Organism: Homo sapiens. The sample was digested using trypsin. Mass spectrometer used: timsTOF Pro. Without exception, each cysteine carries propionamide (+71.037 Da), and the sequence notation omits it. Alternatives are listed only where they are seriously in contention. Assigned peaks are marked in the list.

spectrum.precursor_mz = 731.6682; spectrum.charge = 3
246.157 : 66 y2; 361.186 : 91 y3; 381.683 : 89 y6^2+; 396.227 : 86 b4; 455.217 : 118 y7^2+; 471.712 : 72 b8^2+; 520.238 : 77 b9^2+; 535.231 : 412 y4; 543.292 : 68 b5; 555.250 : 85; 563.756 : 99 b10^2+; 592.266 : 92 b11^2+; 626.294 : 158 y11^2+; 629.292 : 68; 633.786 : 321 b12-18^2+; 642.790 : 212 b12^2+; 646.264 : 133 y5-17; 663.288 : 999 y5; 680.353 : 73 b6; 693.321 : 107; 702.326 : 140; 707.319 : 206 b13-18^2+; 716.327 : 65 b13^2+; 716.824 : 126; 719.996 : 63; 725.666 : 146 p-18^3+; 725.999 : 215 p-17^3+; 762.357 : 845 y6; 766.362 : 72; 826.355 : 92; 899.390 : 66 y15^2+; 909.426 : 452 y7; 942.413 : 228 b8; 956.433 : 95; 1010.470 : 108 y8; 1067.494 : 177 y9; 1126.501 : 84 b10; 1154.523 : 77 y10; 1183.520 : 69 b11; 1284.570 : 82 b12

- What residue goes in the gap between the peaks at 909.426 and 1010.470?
  Measured gap 101.044 versus residue mass 101.048: a match to threonine (T).

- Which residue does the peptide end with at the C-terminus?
  Arginine [R].

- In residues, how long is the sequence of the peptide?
  Residue count: 19.

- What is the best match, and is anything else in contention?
  GPQLFHM(ox)DPSGTFVQCDAR
Confidence in the match: very strong, 99%

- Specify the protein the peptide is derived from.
  Proteasome subunit alpha type-5 (PSMA5, P28066), residues 150 to 168.

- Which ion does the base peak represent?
  The signal at m/z 663.288 is annotated y5: the last 5 residues (QCDAR), charge 1+.

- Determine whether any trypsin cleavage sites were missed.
  No site was missed.

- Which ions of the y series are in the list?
  y2, y3, y4, y5, y6, y7, y8, y9, y10, y11 and y15.